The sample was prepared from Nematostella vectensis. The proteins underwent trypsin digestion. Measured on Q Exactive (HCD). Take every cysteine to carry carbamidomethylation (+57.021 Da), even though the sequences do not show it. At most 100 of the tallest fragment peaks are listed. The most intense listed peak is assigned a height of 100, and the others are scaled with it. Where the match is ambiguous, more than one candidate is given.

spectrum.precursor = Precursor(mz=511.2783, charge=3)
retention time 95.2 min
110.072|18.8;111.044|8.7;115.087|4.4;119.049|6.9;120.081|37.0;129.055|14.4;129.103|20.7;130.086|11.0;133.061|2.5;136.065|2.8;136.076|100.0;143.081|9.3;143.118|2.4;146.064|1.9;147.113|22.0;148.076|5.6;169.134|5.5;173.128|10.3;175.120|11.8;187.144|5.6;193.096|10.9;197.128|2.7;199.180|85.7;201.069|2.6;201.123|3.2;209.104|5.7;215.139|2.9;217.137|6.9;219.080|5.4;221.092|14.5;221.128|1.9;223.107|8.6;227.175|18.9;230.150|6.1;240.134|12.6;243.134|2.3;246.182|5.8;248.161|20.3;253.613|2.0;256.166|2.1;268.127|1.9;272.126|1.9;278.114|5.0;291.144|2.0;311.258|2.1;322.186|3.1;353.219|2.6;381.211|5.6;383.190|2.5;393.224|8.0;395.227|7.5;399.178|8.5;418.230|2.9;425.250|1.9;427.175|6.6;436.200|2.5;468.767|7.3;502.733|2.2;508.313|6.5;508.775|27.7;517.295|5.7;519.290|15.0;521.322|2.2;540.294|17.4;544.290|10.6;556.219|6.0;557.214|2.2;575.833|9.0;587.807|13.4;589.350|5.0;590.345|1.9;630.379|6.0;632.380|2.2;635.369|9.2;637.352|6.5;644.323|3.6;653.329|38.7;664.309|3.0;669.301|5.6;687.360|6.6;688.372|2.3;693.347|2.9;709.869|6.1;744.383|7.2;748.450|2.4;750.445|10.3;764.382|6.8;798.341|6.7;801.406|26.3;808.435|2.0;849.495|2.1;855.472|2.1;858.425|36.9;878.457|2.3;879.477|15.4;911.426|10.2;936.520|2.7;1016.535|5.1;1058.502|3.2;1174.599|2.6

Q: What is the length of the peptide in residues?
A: The peptide has 13 residues.

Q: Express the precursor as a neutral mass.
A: Applying (m/z − 1.00728) × 3 yields 1530.813 Da.

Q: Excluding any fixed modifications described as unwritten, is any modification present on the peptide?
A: No modification to report.

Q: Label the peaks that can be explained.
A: 110.072: imm. H, 120.081: imm. F, 129.103: y1-H2O, 130.086: y1-NH3, 147.113: y1, 199.180: a2, 201.069: internal MS-H2O, 209.104: internal AH, 215.139: internal EL-CO, 219.080: internal MS, 227.175: b2, 230.150: y2-H2O, 243.134: internal EL, 248.161: y2, 395.227: y3, 427.175: internal MSAH, 508.313: y4, 508.775: y8++, 544.290: y9++, 587.807: y10++, 637.352: y5, 644.323: y11-H2O++, 653.329: y11++, 693.347: b12++, 709.869: y12++, 750.445: y6, 764.382: b7-H2O, 879.477: y7, 1016.535: y8, 1174.599: y10

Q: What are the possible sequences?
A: LIMSAHELELFTK
Confidence in the match: very strong, 99%

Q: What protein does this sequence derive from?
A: Tudor domain-containing protein (NEMVEDRAFT_v1g246510, A7SP53), residues 3037 to 3049.

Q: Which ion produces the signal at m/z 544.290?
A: mz=544.290; ion=y9++; description=the last 9 residues (AHELELFTK), charge 2+